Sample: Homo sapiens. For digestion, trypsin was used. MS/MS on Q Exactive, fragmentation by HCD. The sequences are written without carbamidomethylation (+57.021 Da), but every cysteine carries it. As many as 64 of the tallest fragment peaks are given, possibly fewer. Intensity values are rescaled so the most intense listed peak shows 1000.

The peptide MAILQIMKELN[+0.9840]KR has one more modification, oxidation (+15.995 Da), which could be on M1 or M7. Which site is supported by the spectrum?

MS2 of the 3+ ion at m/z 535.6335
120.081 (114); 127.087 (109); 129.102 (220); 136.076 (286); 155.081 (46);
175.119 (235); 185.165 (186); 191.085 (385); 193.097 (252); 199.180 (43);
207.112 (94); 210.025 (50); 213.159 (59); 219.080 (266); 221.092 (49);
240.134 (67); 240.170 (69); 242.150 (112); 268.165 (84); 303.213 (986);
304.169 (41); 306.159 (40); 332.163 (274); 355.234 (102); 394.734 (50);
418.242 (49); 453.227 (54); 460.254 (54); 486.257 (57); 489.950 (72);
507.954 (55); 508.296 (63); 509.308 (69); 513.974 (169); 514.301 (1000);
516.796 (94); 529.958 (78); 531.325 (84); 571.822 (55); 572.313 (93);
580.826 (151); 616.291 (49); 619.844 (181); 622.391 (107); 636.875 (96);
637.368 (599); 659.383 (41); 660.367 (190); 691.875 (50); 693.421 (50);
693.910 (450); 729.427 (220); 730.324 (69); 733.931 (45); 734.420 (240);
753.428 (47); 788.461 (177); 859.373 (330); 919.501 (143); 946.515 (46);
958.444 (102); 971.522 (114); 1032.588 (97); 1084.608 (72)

Evidence: b3 at 332.163, y10(2+) at 637.368 and y11(2+) at 693.910. Fits M1. Does not fit M7. Answer: M1 (M[+15.9949]AILQIMKELN[+0.9840]KR).

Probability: 99%
Matched peaks: 514.301 is y4-17; 303.213 is y2; 637.368 is y10(2+); 693.910 is y11(2+); 191.085 is a2; 332.163 is b3; 219.080 is b2; 175.119 is y1; 729.427 is y12(2+); 660.367 is y5; 788.461 is y6; 580.826 is y9(2+); 919.501 is y7; 242.150 is int(LQ); 622.391 is b6-64; 355.234 is int(ILQ); 1032.588 is y8; 516.796 is y8(2+); 572.313 is y9-17(2+); 268.165 is b3-64; 531.325 is y4; 529.958 is precursor-17(3+); 509.308 is b5-64; 486.257 is int(KELN[+0.9840]); 571.822 is y9-18(2+); 460.254 is y7(2+); 394.734 is y6(2+); 418.242 is y3; 753.428 is b7-64; 155.081 is b2-64; 304.169 is a3